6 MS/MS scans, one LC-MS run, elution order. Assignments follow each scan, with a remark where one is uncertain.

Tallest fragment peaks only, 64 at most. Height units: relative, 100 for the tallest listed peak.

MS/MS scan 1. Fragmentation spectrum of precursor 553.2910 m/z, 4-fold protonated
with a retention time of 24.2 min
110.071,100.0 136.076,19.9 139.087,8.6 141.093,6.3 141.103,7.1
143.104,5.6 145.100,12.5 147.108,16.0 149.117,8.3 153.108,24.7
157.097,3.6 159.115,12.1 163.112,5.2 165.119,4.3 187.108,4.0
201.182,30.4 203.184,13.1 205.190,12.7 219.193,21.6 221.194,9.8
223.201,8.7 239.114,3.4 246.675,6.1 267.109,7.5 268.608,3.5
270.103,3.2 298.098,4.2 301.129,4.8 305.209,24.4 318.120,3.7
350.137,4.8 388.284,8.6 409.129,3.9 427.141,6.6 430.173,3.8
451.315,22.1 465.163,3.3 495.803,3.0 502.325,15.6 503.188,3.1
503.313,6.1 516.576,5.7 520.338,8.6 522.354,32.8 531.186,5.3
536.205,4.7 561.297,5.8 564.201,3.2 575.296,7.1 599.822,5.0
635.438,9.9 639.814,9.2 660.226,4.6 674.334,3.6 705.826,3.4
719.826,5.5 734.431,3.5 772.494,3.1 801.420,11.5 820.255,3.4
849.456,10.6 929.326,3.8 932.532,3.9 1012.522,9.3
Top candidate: K(itraq8)SVDDYHEC(cam)HLAK(itraq8)
Confidence in the match: 0.55
Other contenders: (itraq8)-KSVDDYHEC(cam)HLAK(itraq8) - 0.45
Explained peaks (first sequence):
110.071,100.0[immonium H] 136.076,19.9[immonium Y] 139.087,8.6[unassigned] 141.093,6.3[unassigned] 141.103,7.1[unassigned]
143.104,5.6[unassigned] 145.100,12.5[unassigned] 147.108,16.0[unassigned] 149.117,8.3[unassigned] 153.108,24.7[unassigned]
157.097,3.6[unassigned] 159.115,12.1[unassigned] 163.112,5.2[unassigned] 165.119,4.3[unassigned] 187.108,4.0[int(SV)]
201.182,30.4[unassigned] 203.184,13.1[unassigned] 205.190,12.7[unassigned] 219.193,21.6[unassigned] 221.194,9.8[unassigned]
223.201,8.7[unassigned] 239.114,3.4[int(HE-CO)] 246.675,6.1[unassigned] 267.109,7.5[int(HE)] 268.608,3.5[unassigned]
270.103,3.2[int(C(cam)H-CO)] 298.098,4.2[int(C(cam)H)] 301.129,4.8[int(YH)] 305.209,24.4[tag ion] 318.120,3.7[unassigned]
350.137,4.8[unassigned] 388.284,8.6[unassigned] 409.129,3.9[int(HEC(cam)-H2O)] 427.141,6.6[int(HEC(cam))] 430.173,3.8[int(YHE)]
451.315,22.1[y1] 465.163,3.3[unassigned] 495.803,3.0[unassigned] 502.325,15.6[b2-H2O] 503.188,3.1[unassigned]
503.313,6.1[b2-NH3] 516.576,5.7[unassigned] 520.338,8.6[b2] 522.354,32.8[y2] 531.186,5.3[unassigned]
536.205,4.7[unassigned] 561.297,5.8[unassigned] 564.201,3.2[unassigned] 575.296,7.1[b7^2+] 599.822,5.0[y7^2+]
635.438,9.9[y3] 639.814,9.2[b8^2+] 660.226,4.6[unassigned] 674.334,3.6[unassigned] 705.826,3.4[unassigned]
719.826,5.5[b9^2+] 734.431,3.5[b4] 772.494,3.1[y4] 801.420,11.5[unassigned] 820.255,3.4[unassigned]
849.456,10.6[b5] 929.326,3.8[unassigned] 932.532,3.9[y5] 1012.522,9.3[b6]

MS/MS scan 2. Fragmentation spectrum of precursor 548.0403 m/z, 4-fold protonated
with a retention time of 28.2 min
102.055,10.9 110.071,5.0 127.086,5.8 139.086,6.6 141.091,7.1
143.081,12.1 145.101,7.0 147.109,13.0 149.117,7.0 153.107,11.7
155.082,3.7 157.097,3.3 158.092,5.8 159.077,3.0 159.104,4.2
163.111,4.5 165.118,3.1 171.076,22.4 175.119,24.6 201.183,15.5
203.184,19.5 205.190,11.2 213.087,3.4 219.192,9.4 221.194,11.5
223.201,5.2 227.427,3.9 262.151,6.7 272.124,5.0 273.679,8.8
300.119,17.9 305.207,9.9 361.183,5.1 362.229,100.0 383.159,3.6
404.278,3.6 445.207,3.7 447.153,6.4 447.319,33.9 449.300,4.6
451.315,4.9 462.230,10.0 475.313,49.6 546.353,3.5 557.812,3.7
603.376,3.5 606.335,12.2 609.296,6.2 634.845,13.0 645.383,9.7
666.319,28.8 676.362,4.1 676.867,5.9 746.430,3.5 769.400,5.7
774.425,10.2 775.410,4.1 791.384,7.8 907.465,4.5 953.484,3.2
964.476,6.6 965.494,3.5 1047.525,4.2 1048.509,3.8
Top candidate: (itraq8)-GLP(ox)GEM(ox)GP(ox)K(itraq8)GFTGER
Confidence in the match: 0.75
Other contenders: none in contention
Explained peaks:
102.055,10.9[immonium E] 110.071,5.0[unassigned] 127.086,5.8[unassigned] 139.086,6.6[unassigned] 141.091,7.1[unassigned]
143.081,12.1[int(P(ox)G-CO)] 145.101,7.0[unassigned] 147.109,13.0[unassigned] 149.117,7.0[unassigned] 153.107,11.7[unassigned]
155.082,3.7[unassigned] 157.097,3.3[unassigned] 158.092,5.8[y1-NH3] 159.077,3.0[int(TG)] 159.104,4.2[unassigned]
163.111,4.5[unassigned] 165.118,3.1[unassigned] 171.076,22.4[int(P(ox)G)] 175.119,24.6[y1] 201.183,15.5[unassigned]
203.184,19.5[unassigned] 205.190,11.2[unassigned] 213.087,3.4[unassigned] 219.192,9.4[unassigned] 221.194,11.5[unassigned]
223.201,5.2[unassigned] 227.427,3.9[unassigned] 262.151,6.7[unassigned] 272.124,5.0[unassigned] 273.679,8.8[unassigned]
300.119,17.9[int(P(ox)GE)] 305.207,9.9[unassigned] 361.183,5.1[y3] 362.229,100.0[b1] 383.159,3.6[unassigned]
404.278,3.6[unassigned] 445.207,3.7[y4-NH3] 447.153,6.4[int(P(ox)GEM(ox))] 447.319,33.9[a2] 449.300,4.6[unassigned]
451.315,4.9[unassigned] 462.230,10.0[y4] 475.313,49.6[b2] 546.353,3.5[int(P(ox)K(itraq8))] 557.812,3.7[unassigned]
603.376,3.5[int(GP(ox)K(itraq8))] 606.335,12.2[y8^2+] 609.296,6.2[y5] 634.845,13.0[y9^2+] 645.383,9.7[b4]
666.319,28.8[y6] 676.362,4.1[unassigned] 676.867,5.9[unassigned] 746.430,3.5[a5] 769.400,5.7[unassigned]
774.425,10.2[b5] 775.410,4.1[unassigned] 791.384,7.8[unassigned] 907.465,4.5[unassigned] 953.484,3.2[unassigned]
964.476,6.6[unassigned] 965.494,3.5[unassigned] 1047.525,4.2[unassigned] 1048.509,3.8[unassigned]

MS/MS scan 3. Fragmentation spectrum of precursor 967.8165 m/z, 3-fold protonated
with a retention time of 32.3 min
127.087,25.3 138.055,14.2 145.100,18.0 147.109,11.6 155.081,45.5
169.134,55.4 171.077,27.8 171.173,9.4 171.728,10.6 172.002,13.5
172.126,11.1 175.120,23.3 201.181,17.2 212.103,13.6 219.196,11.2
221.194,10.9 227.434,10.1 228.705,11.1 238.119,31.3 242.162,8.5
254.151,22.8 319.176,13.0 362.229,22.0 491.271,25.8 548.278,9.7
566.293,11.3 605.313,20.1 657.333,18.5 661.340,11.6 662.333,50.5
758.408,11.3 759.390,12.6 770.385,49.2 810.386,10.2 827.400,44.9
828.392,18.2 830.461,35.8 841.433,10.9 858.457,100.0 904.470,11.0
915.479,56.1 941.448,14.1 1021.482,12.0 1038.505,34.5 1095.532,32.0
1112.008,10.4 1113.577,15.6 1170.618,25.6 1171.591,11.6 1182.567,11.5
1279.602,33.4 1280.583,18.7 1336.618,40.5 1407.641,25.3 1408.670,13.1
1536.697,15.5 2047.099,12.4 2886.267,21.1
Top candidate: (itraq8)-GENGPVGPTGPVGAAGPSGPNGP(ox)P(ox)GPAGSR
Confidence in the match: 0.65
Other contenders: (itraq8)-GENGPVGPTGPVGAAGPSGPNGP(ox)PGP(ox)AGSR - 0.05
Explained peaks (first sequence):
127.087,25.3[int(GP-CO)] 138.055,14.2[unassigned] 145.100,18.0[unassigned] 147.109,11.6[unassigned] 155.081,45.5[int(GP)]
169.134,55.4[unassigned] 171.077,27.8[int(GP(ox))] 171.173,9.4[unassigned] 171.728,10.6[unassigned] 172.002,13.5[unassigned]
172.126,11.1[unassigned] 175.120,23.3[y1] 201.181,17.2[unassigned] 212.103,13.6[int(PN)] 219.196,11.2[unassigned]
221.194,10.9[unassigned] 227.434,10.1[unassigned] 228.705,11.1[unassigned] 238.119,31.3[unassigned] 242.162,8.5[unassigned]
254.151,22.8[int(GPV)] 319.176,13.0[y3] 362.229,22.0[b1] 491.271,25.8[b2] 548.278,9.7[unassigned]
566.293,11.3[unassigned] 605.313,20.1[b3] 657.333,18.5[y7] 661.340,11.6[unassigned] 662.333,50.5[b4]
758.408,11.3[unassigned] 759.390,12.6[b5] 770.385,49.2[y8] 810.386,10.2[y9-NH3] 827.400,44.9[y9]
828.392,18.2[unassigned] 830.461,35.8[a6] 841.433,10.9[b6-NH3] 858.457,100.0[b6] 904.470,11.0[unassigned]
915.479,56.1[b7] 941.448,14.1[y10] 1021.482,12.0[y11-NH3] 1038.505,34.5[y11] 1095.532,32.0[y12]
1112.008,10.4[unassigned] 1113.577,15.6[b9] 1170.618,25.6[b10] 1171.591,11.6[unassigned] 1182.567,11.5[y13]
1279.602,33.4[y14] 1280.583,18.7[unassigned] 1336.618,40.5[y15] 1407.641,25.3[y16] 1408.670,13.1[unassigned]
1536.697,15.5[unassigned] 2047.099,12.4[unassigned] 2886.267,21.1[unassigned]

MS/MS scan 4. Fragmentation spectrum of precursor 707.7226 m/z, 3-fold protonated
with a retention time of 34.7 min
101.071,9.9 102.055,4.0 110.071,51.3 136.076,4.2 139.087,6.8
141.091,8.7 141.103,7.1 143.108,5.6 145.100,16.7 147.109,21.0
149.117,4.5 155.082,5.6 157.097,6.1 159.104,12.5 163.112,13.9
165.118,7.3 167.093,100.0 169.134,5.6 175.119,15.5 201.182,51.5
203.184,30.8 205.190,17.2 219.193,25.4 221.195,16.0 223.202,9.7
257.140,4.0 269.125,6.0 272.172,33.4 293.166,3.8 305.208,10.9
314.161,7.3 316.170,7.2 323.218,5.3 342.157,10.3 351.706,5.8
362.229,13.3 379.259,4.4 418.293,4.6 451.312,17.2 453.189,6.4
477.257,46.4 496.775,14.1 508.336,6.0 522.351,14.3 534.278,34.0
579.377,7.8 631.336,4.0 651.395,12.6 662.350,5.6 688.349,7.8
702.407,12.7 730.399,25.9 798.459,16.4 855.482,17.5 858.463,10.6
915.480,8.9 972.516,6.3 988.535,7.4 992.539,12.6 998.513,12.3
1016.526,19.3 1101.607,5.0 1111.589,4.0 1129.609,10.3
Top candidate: (itraq8)-GDGPVQGTIH(cam)FEAK(itraq8)
Confidence in the match: 0.90
Other contenders: none in contention
Molecular formula: C80[13C]14H149N25[15N]2O28; Error: -0.8 ppm; Bond coverage: 13 of 13; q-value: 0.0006
Explained peaks:
101.071,9.9[immonium Q] 102.055,4.0[immonium E] 110.071,51.3[immonium H] 136.076,4.2[unassigned] 139.087,6.8[unassigned]
141.091,8.7[unassigned] 141.103,7.1[unassigned] 143.108,5.6[unassigned] 145.100,16.7[unassigned] 147.109,21.0[unassigned]
149.117,4.5[unassigned] 155.082,5.6[unassigned] 157.097,6.1[unassigned] 159.104,12.5[unassigned] 163.112,13.9[unassigned]
165.118,7.3[unassigned] 167.093,100.0[unassigned] 169.134,5.6[unassigned] 175.119,15.5[unassigned] 201.182,51.5[unassigned]
203.184,30.8[unassigned] 205.190,17.2[unassigned] 219.193,25.4[unassigned] 221.195,16.0[unassigned] 223.202,9.7[unassigned]
257.140,4.0[unassigned] 269.125,6.0[unassigned] 272.172,33.4[unassigned] 293.166,3.8[unassigned] 305.208,10.9[tag ion]
314.161,7.3[unassigned] 316.170,7.2[unassigned] 323.218,5.3[unassigned] 342.157,10.3[unassigned] 351.706,5.8[unassigned]
362.229,13.3[b1] 379.259,4.4[unassigned] 418.293,4.6[unassigned] 451.312,17.2[y1] 453.189,6.4[unassigned]
477.257,46.4[b2] 496.775,14.1[y5^2+] 508.336,6.0[unassigned] 522.351,14.3[y2] 534.278,34.0[b3]
579.377,7.8[unassigned] 631.336,4.0[b4] 651.395,12.6[y3] 662.350,5.6[b10^2+] 688.349,7.8[unassigned]
702.407,12.7[a5] 730.399,25.9[b5] 798.459,16.4[y4] 855.482,17.5[unassigned] 858.463,10.6[b6]
915.480,8.9[b7] 972.516,6.3[unassigned] 988.535,7.4[a8] 992.539,12.6[y5] 998.513,12.3[b8-H2O]
1016.526,19.3[b8] 1101.607,5.0[unassigned] 1111.589,4.0[b9-H2O] 1129.609,10.3[b9]

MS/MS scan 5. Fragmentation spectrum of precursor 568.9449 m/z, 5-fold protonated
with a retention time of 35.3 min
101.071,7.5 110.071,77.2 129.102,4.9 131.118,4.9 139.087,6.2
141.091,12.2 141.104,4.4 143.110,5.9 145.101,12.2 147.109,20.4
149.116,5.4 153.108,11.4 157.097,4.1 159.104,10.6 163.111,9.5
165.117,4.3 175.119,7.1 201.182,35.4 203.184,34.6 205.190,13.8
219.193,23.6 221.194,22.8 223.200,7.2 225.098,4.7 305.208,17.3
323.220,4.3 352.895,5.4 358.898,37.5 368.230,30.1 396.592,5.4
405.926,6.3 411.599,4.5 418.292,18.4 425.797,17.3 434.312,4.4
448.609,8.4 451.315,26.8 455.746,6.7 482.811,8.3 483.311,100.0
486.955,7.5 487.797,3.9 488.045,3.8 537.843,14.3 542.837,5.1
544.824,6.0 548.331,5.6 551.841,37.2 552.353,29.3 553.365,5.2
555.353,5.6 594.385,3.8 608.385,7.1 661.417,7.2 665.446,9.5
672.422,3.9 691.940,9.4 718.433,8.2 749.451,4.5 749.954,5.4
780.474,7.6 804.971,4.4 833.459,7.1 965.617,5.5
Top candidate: (itraq8)-IK(itraq8)DHLQN(deam)GK(itraq8)LDLTK(itraq8)
Confidence in the match: 0.90
Other contenders: none in contention
Molecular formula: C99[13C]28H218N32[15N]4O35; Error: -11.4 ppm; Bond coverage: 10 of 13; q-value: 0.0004
Explained peaks:
101.071,7.5[immonium Q] 110.071,77.2[immonium H] 129.102,4.9[unassigned] 131.118,4.9[unassigned] 139.087,6.2[unassigned]
141.091,12.2[unassigned] 141.104,4.4[unassigned] 143.110,5.9[unassigned] 145.101,12.2[unassigned] 147.109,20.4[unassigned]
149.116,5.4[unassigned] 153.108,11.4[unassigned] 157.097,4.1[unassigned] 159.104,10.6[unassigned] 163.111,9.5[unassigned]
165.117,4.3[unassigned] 175.119,7.1[unassigned] 201.182,35.4[unassigned] 203.184,34.6[unassigned] 205.190,13.8[unassigned]
219.193,23.6[unassigned] 221.194,22.8[unassigned] 223.200,7.2[unassigned] 225.098,4.7[unassigned] 305.208,17.3[tag ion]
323.220,4.3[unassigned] 352.895,5.4[unassigned] 358.898,37.5[unassigned] 368.230,30.1[b4^3+] 396.592,5.4[unassigned]
405.926,6.3[b5^3+] 411.599,4.5[unassigned] 418.292,18.4[b1] 425.797,17.3[b2^2+] 434.312,4.4[unassigned]
448.609,8.4[b6^3+] 451.315,26.8[y1] 455.746,6.7[unassigned] 482.811,8.3[unassigned] 483.311,100.0[b3^2+]
486.955,7.5[b7^3+] 487.797,3.9[unassigned] 488.045,3.8[unassigned] 537.843,14.3[unassigned] 542.837,5.1[b4-H2O^2+]
544.824,6.0[unassigned] 548.331,5.6[int(K(itraq8)D)] 551.841,37.2[b4^2+] 552.353,29.3[unassigned] 553.365,5.2[unassigned]
555.353,5.6[unassigned] 594.385,3.8[unassigned] 608.385,7.1[b5^2+] 661.417,7.2[int(K(itraq8)LD)] 665.446,9.5[y3]
672.422,3.9[unassigned] 691.940,9.4[y7^2+] 718.433,8.2[int(N(deam)GK(itraq8)L)] 749.451,4.5[y8^2+] 749.954,5.4[y8^2+ isotope]
780.474,7.6[y4] 804.971,4.4[y9-NH3^2+] 833.459,7.1[unassigned] 965.617,5.5[b3]

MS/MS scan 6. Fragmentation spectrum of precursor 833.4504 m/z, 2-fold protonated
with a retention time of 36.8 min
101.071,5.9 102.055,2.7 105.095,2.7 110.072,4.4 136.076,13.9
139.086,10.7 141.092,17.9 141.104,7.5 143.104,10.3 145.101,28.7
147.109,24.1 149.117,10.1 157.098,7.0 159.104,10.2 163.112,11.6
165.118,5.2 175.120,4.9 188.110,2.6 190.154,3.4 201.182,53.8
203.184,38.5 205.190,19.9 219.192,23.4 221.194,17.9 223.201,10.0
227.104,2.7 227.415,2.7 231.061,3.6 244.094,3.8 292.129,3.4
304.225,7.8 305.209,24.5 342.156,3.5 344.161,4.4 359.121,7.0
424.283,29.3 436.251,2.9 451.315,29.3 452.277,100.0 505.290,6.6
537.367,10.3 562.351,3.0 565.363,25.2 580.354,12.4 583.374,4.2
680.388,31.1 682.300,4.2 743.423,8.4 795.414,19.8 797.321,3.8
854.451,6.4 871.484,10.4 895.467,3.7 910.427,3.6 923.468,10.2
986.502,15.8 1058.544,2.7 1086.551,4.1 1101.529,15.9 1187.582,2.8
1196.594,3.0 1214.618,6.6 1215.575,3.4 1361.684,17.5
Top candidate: (itraq8)-FIN(deam)DQYEK(itraq8)
Confidence in the match: 0.99
Other contenders: none in contention
Molecular formula: C62[13C]14H116N16[15N]2O23; Error: -0.5 ppm; Bond coverage: 7 of 7; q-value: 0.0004
Explained peaks:
101.071,5.9[immonium Q] 102.055,2.7[immonium E] 105.095,2.7[unassigned] 110.072,4.4[unassigned] 136.076,13.9[immonium Y]
139.086,10.7[unassigned] 141.092,17.9[unassigned] 141.104,7.5[unassigned] 143.104,10.3[unassigned] 145.101,28.7[unassigned]
147.109,24.1[unassigned] 149.117,10.1[unassigned] 157.098,7.0[unassigned] 159.104,10.2[unassigned] 163.112,11.6[unassigned]
165.118,5.2[unassigned] 175.120,4.9[unassigned] 188.110,2.6[unassigned] 190.154,3.4[unassigned] 201.182,53.8[unassigned]
203.184,38.5[unassigned] 205.190,19.9[unassigned] 219.192,23.4[unassigned] 221.194,17.9[unassigned] 223.201,10.0[unassigned]
227.104,2.7[unassigned] 227.415,2.7[unassigned] 231.061,3.6[int(N(deam)D)] 244.094,3.8[int(DQ)] 292.129,3.4[int(QY)]
304.225,7.8[unassigned] 305.209,24.5[tag ion] 342.156,3.5[unassigned] 344.161,4.4[unassigned] 359.121,7.0[unassigned]
424.283,29.3[a1] 436.251,2.9[unassigned] 451.315,29.3[y1] 452.277,100.0[b1] 505.290,6.6[unassigned]
537.367,10.3[a2] 562.351,3.0[y2-H2O] 565.363,25.2[b2] 580.354,12.4[y2] 583.374,4.2[unassigned]
680.388,31.1[b3] 682.300,4.2[unassigned] 743.423,8.4[y3] 795.414,19.8[b4] 797.321,3.8[unassigned]
854.451,6.4[y4-NH3] 871.484,10.4[y4] 895.467,3.7[unassigned] 910.427,3.6[unassigned] 923.468,10.2[b5]
986.502,15.8[y5] 1058.544,2.7[a6] 1086.551,4.1[b6] 1101.529,15.9[y6] 1187.582,2.8[a7]
1196.594,3.0[y7-H2O] 1214.618,6.6[y7] 1215.575,3.4[b7] 1361.684,17.5[unassigned]

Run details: organism=Capra hircus. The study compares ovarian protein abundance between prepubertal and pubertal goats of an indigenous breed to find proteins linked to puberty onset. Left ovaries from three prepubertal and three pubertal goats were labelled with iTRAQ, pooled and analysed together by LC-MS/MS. Conditions of this sample: strain: Anhui white goat; material: ovary; itraq mix: prepubertal and pubertal ovaries. The proteins underwent trypsin digestion. What were the spectra measured on? Q Exactive HF.